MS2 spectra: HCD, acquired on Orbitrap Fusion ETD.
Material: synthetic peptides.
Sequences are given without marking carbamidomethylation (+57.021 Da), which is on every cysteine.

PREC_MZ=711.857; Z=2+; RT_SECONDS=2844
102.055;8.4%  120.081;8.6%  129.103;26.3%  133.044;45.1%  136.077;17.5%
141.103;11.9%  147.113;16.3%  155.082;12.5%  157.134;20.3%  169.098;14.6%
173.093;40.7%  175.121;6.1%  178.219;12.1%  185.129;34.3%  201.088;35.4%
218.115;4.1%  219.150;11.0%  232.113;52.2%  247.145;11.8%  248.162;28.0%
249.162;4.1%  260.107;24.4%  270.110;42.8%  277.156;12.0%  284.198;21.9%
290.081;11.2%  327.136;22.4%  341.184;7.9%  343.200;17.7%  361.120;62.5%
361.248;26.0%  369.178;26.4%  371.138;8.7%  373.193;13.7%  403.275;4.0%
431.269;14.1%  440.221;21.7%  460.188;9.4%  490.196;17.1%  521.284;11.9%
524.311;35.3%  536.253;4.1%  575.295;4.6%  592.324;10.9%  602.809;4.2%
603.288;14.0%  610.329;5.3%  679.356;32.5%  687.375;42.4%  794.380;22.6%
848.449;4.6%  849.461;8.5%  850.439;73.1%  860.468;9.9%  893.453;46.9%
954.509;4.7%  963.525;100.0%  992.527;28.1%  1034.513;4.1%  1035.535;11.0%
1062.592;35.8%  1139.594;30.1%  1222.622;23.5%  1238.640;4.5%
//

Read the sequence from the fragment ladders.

Neutral mass 1421.699 Da (precursor m/z 711.857, 2+).

From a start of water plus a proton (19.018), the y ions read from the C-terminal end:
y1 147.113: +128.095 = K
y2 248.162: +101.049 = T
y3 361.248: +113.086 = L/I
y4 524.311: +163.063 = Y
y5 687.375: +163.064 = Y
y6 850.439: +163.064 = Y
y7 963.525: +113.086 = L/I
y8 1062.592: +99.067 = V
y9 1222.622: +160.030 = C(+57.02)
Delta mass, final y ion to intact peptide (MH+): 200.08 = maybe A + E; order not shown

b ions read from the N-terminal end; the starting point is a proton (1.007):
b2 201.088: +200.081 = maybe A + E; order not shown
b3 361.120: +160.032 = C(+57.02)
b4 460.188: +99.068 = V

Sequence with mass gaps: (200.081 Da)CVLYYYLTK. L = Leu or Ile.

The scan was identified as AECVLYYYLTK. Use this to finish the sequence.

AE accounts for the 200.081 gap (calc. 200.080).
The whole peptide comes to 1421.690 Da, against 1421.699 measured.

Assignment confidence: very strong
Annotated peaks: 147.113 (y1); 248.162 (y2); 361.248 (y3); 524.311 (y4); 687.375 (y5); 850.439 (y6); 963.525 (y7); 1062.592 (y8); 1222.622 (y9); 201.088 (b2); 361.120 (b3); 460.188 (b4); 129.103 (y1-18); 602.809 (y9-18^2+); 173.093 (a2); 232.113 (internal-CV-28); 249.162 (internal-LY-28); 260.107 (internal-CV); 277.156 (internal-LY); 290.081 (internal-EC); 327.136 (internal-YY); 373.193 (internal-CVL); 440.221 (internal-LYY); 490.196 (internal-YYY); 536.253 (internal-CVLY); 603.288 (internal-LYYY); 102.055 (imm. E); 133.044 (imm. C(cam)); 136.077 (imm. Y)